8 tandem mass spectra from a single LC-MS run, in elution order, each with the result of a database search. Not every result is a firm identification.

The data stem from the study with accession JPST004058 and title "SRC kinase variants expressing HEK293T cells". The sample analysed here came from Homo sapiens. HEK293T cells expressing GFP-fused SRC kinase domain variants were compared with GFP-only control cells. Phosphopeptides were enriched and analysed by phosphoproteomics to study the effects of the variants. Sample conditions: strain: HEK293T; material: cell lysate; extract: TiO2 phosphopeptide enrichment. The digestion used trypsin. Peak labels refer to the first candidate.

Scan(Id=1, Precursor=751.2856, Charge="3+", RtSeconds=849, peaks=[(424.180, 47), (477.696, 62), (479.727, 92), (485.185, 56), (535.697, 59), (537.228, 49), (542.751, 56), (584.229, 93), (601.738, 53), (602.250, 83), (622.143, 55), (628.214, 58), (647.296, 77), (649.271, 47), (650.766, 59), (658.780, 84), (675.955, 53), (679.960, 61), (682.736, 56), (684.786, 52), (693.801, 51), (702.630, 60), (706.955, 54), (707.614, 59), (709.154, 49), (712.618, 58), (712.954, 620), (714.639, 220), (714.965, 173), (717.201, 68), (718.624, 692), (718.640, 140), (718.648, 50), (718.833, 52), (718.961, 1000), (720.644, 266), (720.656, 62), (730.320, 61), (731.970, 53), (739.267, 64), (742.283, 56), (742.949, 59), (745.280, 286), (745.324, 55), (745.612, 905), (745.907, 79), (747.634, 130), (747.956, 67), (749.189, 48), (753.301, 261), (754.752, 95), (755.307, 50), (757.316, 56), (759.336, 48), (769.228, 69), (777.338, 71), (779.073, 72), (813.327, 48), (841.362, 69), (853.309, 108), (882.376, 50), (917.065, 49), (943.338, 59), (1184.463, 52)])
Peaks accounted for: 853.309 y7+; 535.697 b9++; 542.751 y10-H3PO4++; 757.316 b7-NH3+; 943.338 b16-H2O++; 718.624 prec-H3PO4+++; 745.280 prec-H2O+++; 745.612 prec-NH3+++
Interpretation: QRGSETDT[Phospho]DSEIHES[Phospho]ASDK
Reliability: less likely
Not ruled out: QRGS[Phospho]ETDTDSEIHES[Phospho]ASDK [less likely]; QRGSET[Phospho]DTDSEIHES[Phospho]ASDK [less likely]; QRGSETDT[Phospho]DSEIHESAS[Phospho]DK [less likely]

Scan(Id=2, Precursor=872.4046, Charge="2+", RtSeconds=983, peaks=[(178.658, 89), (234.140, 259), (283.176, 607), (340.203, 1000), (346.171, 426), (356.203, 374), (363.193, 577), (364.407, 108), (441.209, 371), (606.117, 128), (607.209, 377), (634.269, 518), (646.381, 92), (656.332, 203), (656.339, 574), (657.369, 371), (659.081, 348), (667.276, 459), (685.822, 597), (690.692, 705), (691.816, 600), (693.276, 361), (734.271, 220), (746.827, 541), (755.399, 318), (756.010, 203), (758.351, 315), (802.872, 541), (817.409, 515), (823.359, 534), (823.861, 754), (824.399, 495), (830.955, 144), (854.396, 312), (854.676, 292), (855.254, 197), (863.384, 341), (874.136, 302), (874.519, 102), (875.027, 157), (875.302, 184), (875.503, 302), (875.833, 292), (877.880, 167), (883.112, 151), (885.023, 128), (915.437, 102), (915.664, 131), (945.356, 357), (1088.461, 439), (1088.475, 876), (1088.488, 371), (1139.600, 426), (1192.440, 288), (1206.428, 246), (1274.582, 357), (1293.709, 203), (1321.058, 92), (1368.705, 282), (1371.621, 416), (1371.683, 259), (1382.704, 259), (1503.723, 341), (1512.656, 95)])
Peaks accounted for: 234.140 y2+ +SK; 363.193 y3+ +E; 734.271 y5+ +QY[Phospho]; 1088.461 y9+; 685.822 y12++ +PGK; 656.339 b8+; 746.827 b15-H2O++; 863.384 prec-H2O++
Interpretation: AASSGPGKPSGLQY[Phospho]ESK
Reliability: highly likely
Taxon: Homo sapiens

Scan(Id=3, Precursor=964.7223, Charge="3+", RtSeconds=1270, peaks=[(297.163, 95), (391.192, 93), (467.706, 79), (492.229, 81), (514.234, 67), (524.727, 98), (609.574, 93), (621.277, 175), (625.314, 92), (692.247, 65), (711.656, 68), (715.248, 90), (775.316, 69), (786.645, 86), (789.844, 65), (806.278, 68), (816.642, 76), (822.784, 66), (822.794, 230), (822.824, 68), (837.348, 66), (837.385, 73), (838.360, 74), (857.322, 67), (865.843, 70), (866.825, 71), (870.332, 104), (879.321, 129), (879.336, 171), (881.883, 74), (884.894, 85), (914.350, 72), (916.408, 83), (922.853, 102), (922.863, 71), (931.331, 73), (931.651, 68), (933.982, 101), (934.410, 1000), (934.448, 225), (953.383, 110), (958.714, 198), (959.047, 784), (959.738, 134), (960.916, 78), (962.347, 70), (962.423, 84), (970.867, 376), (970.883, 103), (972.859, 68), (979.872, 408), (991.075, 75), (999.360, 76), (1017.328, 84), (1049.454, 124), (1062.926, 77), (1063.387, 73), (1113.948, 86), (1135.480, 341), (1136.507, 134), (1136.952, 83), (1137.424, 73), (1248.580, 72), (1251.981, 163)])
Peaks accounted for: 391.192 y3+ +SER; 621.277 y5+ +TE; 837.348 y7+ +SE; 934.410 y8+ +P; 467.706 y8++; 524.727 y9++ +N; 1135.480 y10+ +S; 1248.580 y11+ +L; 789.844 y14++ +NSE; 822.794 b14++; 879.336 b15++ +L; 922.853 b16++ +S; 979.872 b17++ +N; 916.408 y8-H2O+; 870.332 b15-H2O++; 914.350 b16-NH3++; 970.867 b17-H2O++; 1062.926 b19-H2O++; 1063.387 b19-NH3++; 958.714 prec-H2O+++; 959.047 prec-NH3+++
Interpretation: RGPNY[Phospho]TSGY[Phospho]GTNSELSNPSETESER
Reliability: more likely than not

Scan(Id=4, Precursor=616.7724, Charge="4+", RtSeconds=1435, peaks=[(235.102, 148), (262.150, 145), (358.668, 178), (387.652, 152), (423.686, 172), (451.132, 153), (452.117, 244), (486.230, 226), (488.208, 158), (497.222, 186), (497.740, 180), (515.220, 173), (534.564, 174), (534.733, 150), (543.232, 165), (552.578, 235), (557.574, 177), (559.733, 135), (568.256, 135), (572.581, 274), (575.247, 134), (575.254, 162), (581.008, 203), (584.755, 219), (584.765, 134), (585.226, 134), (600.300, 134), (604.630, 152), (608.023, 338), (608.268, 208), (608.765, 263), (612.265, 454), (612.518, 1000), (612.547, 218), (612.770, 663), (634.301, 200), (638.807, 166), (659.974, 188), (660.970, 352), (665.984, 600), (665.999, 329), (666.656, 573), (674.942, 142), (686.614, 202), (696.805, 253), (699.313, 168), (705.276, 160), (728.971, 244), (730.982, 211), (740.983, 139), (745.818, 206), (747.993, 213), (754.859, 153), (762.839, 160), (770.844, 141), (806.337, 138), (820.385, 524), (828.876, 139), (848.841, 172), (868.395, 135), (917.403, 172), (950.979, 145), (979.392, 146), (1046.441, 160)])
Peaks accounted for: 262.150 y2+ +SR; 820.385 y7+; 552.578 y14+++; 604.630 y15+++ +R; 665.984 y17+++ +PS; 584.765 y19++++ +PY[Phospho]; 358.668 y6-NH3++; 534.733 y9-NH3++; 770.844 y13-H2O++; 451.132 b3-H2O+; 452.117 b3-NH3+; 745.818 b12-NH3++; 979.392 b16-NH3++; 612.265 prec-H2O++++; 612.518 prec-NH3++++; 699.313 internal PPFDNQ; 612.770 prec-NH3++++ iso1
Interpretation: QPY[Phospho]PSRPPFDNQHSQDLDSR
Reliability: highly likely
Taxon: Homo sapiens

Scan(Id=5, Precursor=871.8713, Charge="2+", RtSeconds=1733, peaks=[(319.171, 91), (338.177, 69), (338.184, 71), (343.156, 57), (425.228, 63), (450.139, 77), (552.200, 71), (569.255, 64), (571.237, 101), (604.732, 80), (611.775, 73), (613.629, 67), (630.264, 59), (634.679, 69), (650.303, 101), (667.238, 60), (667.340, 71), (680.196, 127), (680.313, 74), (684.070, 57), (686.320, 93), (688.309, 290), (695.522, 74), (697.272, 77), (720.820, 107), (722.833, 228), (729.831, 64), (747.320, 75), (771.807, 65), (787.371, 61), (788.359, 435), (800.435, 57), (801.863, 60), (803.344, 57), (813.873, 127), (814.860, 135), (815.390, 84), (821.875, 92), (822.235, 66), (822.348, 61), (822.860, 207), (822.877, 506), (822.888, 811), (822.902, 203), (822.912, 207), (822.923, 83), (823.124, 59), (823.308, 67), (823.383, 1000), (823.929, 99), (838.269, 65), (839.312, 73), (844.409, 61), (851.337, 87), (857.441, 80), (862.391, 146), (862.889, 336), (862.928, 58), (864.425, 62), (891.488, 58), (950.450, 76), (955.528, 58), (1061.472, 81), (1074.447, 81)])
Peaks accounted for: 338.184 y2+ +YR; 688.309 y12++; 771.807 y13++ +S[Phospho]; 722.833 y13-H3PO4++; 822.877 prec-H3PO4++
Interpretation: SLS[Phospho]PGGAALGY[Phospho]RDYR
Reliability: less likely
Not ruled out: S[Phospho]LSPGGAALGY[Phospho]RDYR [less likely]

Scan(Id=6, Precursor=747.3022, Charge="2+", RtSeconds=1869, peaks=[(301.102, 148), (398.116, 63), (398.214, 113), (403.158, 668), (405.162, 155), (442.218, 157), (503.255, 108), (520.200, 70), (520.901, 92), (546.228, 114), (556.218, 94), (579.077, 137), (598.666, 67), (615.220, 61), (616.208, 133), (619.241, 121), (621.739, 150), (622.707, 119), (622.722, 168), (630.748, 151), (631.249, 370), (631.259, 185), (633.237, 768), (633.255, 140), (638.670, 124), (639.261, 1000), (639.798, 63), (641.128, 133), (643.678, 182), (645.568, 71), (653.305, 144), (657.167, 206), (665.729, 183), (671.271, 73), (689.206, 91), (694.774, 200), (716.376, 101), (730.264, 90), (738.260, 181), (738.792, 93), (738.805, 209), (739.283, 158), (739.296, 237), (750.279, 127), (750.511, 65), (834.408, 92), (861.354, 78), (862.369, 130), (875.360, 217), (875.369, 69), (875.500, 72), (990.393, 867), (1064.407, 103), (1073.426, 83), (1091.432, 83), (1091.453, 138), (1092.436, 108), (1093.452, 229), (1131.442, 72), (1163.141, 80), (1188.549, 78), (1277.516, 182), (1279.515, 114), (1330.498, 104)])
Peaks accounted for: 633.237 y4+; 875.369 y6+ +EL; 990.393 y7+ +D; 1091.432 y8+ +T; 546.228 y8++; 1277.516 y9+ +W; 639.261 y9++; 403.158 b3+ +SEW; 619.241 b5+ +TD; 861.354 b7+ +EL; 615.220 y4-H2O+; 616.208 y4-NH3+; 1073.426 y8-H2O+; 630.748 y9-NH3++; 694.774 y10-H2O++; 730.264 b6-H2O+; 738.792 prec-NH3++; 1092.436 y8+ iso1
Interpretation: SEWTDELNTY[Phospho]R
Reliability: almost certain
Taxon: Homo sapiens

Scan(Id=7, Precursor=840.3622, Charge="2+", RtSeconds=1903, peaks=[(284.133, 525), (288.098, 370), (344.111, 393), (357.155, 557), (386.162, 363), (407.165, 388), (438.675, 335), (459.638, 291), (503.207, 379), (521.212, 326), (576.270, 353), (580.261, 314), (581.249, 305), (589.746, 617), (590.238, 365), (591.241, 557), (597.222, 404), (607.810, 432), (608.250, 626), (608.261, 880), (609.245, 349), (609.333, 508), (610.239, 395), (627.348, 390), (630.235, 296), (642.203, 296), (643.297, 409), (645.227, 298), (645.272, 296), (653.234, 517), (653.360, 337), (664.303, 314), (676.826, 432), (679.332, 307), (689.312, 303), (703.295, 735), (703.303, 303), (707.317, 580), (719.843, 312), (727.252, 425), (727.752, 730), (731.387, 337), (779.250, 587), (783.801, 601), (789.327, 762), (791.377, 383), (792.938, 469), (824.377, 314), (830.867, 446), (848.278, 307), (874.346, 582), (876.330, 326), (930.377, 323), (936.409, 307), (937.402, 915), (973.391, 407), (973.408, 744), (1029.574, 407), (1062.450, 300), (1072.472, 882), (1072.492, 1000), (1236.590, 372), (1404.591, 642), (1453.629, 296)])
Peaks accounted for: 874.346 y7+; 973.408 y8+ +V; 1072.472 y9+ +V; 1404.591 y13+; 608.250 b7+; 707.317 b8+ +V; 590.238 b7-H2O+; 689.312 b8-H2O+; 791.377 prec-H3PO4++
Interpretation: AGFSGGMVVDY[Phospho]PNSAK
Reliability: highly likely
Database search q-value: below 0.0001 | Taxon: Homo sapiens

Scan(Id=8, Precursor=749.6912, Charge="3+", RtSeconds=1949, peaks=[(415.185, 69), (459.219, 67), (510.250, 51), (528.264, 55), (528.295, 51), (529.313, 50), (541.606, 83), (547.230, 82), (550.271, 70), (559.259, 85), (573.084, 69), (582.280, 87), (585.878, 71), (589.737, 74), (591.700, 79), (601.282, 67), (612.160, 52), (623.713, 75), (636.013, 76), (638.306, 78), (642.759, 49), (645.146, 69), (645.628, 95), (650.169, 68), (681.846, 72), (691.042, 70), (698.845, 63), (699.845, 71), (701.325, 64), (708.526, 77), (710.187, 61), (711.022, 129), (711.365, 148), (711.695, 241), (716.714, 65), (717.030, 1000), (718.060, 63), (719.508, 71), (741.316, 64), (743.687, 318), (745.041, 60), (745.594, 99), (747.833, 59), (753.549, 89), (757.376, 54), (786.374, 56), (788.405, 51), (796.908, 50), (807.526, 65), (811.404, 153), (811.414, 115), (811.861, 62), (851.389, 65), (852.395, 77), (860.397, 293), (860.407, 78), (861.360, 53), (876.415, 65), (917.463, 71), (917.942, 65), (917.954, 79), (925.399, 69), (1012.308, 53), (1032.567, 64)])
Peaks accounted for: 529.313 y4+; 559.259 y10++; 642.759 y11++ +S[Phospho]; 747.833 y13++ +PL; 811.861 y14++ +K; 860.397 y15++ +P; 415.185 b4+; 528.264 b5+ +L; 698.845 y13-H3PO4++; 811.414 y15-H3PO4++; 851.389 y15-H2O++; 510.250 b5-H2O+; 1032.567 b10-H3PO4+; 681.846 b14-H3PO4++; 717.030 prec-H3PO4+++; 743.687 prec-H2O+++
Interpretation: EDGLLPKPLS[Phospho]SGGEEEEKPR
Reliability: more likely than not
Not ruled out: EDGLLPKPLSS[Phospho]GGEEEEKPR [less likely]
Taxon: Homo sapiens